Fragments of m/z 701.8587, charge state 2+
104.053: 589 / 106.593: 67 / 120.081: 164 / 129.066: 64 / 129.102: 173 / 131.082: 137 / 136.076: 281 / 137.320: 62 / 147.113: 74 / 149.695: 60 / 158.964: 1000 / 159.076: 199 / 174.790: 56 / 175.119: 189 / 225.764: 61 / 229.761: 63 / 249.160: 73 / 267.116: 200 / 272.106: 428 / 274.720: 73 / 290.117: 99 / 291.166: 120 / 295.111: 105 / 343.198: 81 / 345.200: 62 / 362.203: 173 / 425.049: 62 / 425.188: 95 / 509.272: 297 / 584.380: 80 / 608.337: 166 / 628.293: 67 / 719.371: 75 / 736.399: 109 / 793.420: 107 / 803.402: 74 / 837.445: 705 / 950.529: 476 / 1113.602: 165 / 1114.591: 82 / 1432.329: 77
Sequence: GTMYLTQVFASGK
Probability correct: 0.99
Mods: none | Calculated monoisotopic mass: 1401.6962 Da | Error: +4.7 ppm | Backbone bonds with an ion: 10 of 12 | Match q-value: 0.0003 | From protein: Oxidoreductase protein family (NCAV_0570, A0A2K5AQ34) | Location: 155-167 | Neutral mass: 1401.703 Da
Ion assignments: 104.053 imm M; 120.081 imm F; 129.102 y1-H2O; 131.082 a2; 136.076 imm Y; 147.113 y1; 159.076 b2; 267.116 int MY-CO; 272.106 b3-H2O; 290.117 b3; 291.166 y3; 295.111 int MY; 343.198 int LTQ; 362.203 y4; 509.272 y5; 608.337 y6; 719.371 y7-NH3; 736.399 y7; 837.445 y8; 950.529 y9; 1113.602 y10

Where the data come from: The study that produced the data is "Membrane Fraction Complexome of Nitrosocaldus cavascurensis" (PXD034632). The origin of the sample is Candidatus Nitrosocaldus cavascurensis. Sample conditions: material: cell membrane fraction; medium: freshwater medium with 1 mM ammonium chloride and 1 mM pyruvate; setting: bioreactor batch culture at 68 °C, pH 7.0; extract: n-dodecyl-beta-D-maltoside solubilized membrane proteins, blue-native PAGE gel bands. Enzyme: trypsin. For these measurements the instrument was Q Exactive HF. These are deconvoluted peaks, so an ion of higher charge, the precursor included, can appear at its 1+ m/z.